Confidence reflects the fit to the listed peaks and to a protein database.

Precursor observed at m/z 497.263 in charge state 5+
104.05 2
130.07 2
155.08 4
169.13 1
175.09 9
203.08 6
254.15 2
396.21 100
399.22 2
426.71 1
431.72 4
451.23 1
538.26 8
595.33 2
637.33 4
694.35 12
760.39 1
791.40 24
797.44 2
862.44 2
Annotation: 426.71 is y8^2
Potential peptides:
1. LTPTEKDKDGYLGVIPHGSTEPK (prob. 0.60)
Precursor neutral mass: 2481.279 Da
Probably mixed in: MAPGVSFER (2+, m/z 497.25): 203.08 is b2; 451.23 is y3; 538.26 is y4; 637.33 is y5; 694.35 is y6; 791.40 is y7; 862.44 is y8

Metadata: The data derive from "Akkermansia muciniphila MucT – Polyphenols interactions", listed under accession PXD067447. The sample under study is from Akkermansia muciniphila ATCC BAA-835. Sample conditions: strain: MucT (ATCC BAA-835); material: cells; medium: basal medium; treatment: vehicle control; time: 12 h. Enzyme used for proteolysis: trypsin. Spectra from Orbitrap Exploris 480, fragmentation method HCD.